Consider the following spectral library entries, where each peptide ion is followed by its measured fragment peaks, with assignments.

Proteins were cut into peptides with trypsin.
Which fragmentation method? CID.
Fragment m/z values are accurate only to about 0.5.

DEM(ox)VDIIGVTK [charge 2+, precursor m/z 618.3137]
(248.2 202) "y2"
(392.0 262) "b3"
(404.2 439) "y4"
(473.1 104) "b4-18"
(490.2 282)
(491.1 200) "b4"
(496.3 343) "y9(2+)"
(517.3 266) "y5"
(523.4 111)
(537.2 218)
(537.9 104)
(545.5 140)
(552.9 654)
(561.2 368) "y10(2+)"
(565.1 134)
(569.3 112)
(573.7 185)
(580.0 141)
(582.1 246)
(583.1 106)
(586.0 150)
(587.1 130)
(594.4 331)
(598.3 112)
(599.3 237)
(600.2 428)
(601.0 482)
(603.6 163)
(606.3 276) "b5"
(607.2 237)
(608.5 293)
(609.4 916) "prec-18(2+)"
(666.4 206)
(675.3 186)
(719.3 174) "b6"
(729.3 134)
(735.5 121)
(745.3 594) "y7"
(746.3 446)
(747.4 122)
(749.4 395)
(752.4 107)
(763.4 158)
(780.5 260)
(781.4 109)
(788.1 123)
(795.6 145)
(796.5 1000)
(797.4 271)
(802.9 208)
(805.5 259)
(820.1 130)
(832.3 357) "b7"
(833.3 177) "b7 iso1"
(844.5 417) "y8"
(845.5 179) "y8 iso1"
(853.7 104)
(870.1 230)
(988.5 387) "b9"
(989.4 137) "b9 iso1"
(991.5 187) "y9"
(1007.6 114)
(1089.5 268) "b10"
(1090.5 127) "b10 iso1"
Certainty: confident